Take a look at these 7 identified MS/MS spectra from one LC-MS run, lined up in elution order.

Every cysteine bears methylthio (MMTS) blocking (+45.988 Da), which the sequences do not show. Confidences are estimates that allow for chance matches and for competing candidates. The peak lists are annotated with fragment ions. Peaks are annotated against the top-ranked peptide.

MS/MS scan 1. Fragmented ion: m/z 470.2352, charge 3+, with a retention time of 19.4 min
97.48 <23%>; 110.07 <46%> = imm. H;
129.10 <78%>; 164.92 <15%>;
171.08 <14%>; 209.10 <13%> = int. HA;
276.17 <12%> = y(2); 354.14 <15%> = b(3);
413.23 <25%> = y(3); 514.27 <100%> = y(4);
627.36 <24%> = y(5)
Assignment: TDHANDKITHTR [high]

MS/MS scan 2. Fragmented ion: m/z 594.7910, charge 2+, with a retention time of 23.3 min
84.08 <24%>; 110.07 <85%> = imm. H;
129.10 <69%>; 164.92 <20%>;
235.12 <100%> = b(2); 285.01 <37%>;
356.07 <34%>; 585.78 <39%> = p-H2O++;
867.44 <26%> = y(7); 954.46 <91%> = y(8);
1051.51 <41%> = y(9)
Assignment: HPSESEHPIR [high]

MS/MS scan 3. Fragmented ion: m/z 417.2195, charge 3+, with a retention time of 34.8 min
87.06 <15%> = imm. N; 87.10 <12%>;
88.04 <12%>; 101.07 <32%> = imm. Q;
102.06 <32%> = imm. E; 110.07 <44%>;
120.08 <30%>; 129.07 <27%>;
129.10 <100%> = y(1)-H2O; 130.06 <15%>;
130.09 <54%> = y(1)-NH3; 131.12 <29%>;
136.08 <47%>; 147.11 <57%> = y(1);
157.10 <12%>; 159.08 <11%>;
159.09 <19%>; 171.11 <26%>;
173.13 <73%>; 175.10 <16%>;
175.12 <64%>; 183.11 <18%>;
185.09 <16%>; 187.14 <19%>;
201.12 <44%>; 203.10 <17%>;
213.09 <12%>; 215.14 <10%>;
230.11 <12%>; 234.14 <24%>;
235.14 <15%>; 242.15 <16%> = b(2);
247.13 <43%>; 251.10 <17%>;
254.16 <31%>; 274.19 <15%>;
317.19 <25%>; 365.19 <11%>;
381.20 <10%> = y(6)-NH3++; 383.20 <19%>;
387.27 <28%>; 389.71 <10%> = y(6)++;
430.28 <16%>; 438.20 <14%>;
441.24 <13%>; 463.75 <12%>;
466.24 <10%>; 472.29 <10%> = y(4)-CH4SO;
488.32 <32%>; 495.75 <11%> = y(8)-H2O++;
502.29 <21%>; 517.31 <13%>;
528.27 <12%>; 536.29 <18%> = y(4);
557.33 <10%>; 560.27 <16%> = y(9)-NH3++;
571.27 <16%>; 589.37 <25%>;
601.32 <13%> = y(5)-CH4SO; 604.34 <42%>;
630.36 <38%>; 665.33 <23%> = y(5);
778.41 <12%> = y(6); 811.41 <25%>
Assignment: LQETLENM(ox)KK [high]

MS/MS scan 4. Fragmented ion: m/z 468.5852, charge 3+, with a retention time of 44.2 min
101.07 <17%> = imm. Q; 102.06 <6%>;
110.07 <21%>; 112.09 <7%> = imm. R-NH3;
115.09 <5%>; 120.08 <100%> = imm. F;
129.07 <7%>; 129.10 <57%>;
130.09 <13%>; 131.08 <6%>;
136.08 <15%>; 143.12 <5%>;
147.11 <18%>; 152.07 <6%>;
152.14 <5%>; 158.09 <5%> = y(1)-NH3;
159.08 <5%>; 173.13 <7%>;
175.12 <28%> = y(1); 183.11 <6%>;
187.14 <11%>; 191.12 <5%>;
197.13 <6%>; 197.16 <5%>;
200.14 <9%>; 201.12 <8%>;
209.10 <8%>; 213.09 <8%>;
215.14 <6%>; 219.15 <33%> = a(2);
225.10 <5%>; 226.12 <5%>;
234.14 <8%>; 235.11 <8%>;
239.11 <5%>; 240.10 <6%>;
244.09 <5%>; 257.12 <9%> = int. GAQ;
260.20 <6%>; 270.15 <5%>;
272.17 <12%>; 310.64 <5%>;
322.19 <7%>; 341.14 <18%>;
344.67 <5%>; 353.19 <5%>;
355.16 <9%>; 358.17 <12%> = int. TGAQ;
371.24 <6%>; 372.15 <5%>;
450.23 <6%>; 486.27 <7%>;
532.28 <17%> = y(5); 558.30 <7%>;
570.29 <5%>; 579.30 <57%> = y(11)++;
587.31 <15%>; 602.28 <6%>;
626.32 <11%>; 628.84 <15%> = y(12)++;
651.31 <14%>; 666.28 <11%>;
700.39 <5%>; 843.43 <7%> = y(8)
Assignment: FVGTRPVDTGAQR [high]

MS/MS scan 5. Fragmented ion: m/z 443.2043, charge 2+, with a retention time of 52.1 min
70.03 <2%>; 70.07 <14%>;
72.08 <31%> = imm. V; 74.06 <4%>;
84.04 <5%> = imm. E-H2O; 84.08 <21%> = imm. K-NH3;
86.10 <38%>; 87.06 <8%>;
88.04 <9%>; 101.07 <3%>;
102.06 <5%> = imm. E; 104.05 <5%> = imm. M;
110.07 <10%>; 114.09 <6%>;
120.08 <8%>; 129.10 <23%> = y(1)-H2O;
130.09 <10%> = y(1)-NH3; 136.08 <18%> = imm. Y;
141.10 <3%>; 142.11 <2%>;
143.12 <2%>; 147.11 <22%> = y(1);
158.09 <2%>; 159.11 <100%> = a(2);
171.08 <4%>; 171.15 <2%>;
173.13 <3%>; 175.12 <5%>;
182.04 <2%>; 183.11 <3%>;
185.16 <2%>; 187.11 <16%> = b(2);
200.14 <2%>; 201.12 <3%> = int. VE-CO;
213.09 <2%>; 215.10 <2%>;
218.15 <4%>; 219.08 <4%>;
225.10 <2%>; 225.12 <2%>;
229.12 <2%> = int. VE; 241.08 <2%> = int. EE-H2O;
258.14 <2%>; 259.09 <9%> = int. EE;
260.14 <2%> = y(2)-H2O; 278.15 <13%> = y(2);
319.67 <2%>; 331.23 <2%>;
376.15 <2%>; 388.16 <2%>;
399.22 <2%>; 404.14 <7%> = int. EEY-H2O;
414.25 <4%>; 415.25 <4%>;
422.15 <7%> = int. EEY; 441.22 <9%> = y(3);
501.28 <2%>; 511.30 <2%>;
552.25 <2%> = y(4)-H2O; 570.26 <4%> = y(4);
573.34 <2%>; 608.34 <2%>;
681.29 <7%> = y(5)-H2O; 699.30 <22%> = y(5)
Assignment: SVEEYMK [very high]

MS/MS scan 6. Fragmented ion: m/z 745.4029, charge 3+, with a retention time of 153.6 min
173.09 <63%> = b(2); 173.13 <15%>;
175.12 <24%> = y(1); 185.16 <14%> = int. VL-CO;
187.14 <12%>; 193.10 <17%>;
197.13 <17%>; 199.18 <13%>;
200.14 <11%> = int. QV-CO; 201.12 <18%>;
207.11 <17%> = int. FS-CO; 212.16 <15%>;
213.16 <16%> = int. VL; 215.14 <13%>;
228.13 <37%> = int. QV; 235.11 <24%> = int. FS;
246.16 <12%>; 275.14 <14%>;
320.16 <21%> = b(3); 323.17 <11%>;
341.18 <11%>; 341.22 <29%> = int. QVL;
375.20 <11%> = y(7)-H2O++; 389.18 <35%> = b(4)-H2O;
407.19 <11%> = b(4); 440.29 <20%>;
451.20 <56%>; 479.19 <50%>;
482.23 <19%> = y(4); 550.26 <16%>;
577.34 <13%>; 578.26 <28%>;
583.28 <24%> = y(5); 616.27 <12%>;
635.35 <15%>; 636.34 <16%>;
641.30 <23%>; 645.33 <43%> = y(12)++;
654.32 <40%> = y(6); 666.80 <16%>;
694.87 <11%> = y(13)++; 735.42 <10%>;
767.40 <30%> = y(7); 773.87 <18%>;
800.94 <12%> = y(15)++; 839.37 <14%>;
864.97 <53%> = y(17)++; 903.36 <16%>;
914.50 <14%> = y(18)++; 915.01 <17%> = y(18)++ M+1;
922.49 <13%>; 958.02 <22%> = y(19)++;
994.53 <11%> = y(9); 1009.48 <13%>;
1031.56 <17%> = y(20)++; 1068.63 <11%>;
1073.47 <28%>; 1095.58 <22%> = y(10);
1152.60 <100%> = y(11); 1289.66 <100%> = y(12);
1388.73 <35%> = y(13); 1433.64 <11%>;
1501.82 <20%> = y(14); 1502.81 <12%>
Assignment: TAFSVGAVLVHGTQVLATGYSR [very high]

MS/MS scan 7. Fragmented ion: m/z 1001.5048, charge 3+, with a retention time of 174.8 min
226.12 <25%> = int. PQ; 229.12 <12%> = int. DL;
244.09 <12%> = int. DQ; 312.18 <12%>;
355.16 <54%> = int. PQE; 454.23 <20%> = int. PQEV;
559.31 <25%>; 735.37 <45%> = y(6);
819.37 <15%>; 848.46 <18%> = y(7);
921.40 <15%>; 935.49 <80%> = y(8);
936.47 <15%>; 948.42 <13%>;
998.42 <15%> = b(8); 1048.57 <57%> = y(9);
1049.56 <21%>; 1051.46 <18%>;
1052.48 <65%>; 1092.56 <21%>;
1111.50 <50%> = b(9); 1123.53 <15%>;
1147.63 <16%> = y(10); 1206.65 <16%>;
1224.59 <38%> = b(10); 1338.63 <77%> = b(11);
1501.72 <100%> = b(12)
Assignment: (pyro)-QTEDLYHQLLNYPQEVISIMDQTIK [high]

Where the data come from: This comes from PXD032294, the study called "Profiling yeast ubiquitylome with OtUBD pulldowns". Species: Saccharomyces cerevisiae. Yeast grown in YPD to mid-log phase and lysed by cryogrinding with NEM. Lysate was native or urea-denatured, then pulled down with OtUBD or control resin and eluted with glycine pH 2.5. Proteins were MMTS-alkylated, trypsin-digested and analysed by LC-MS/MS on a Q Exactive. Sample details: material: whole cell lysate, affinity pulldown eluate; medium: YPD; time: mid-exponential phase. Proteolysis: trypsin. Instrument of acquisition: Q Exactive.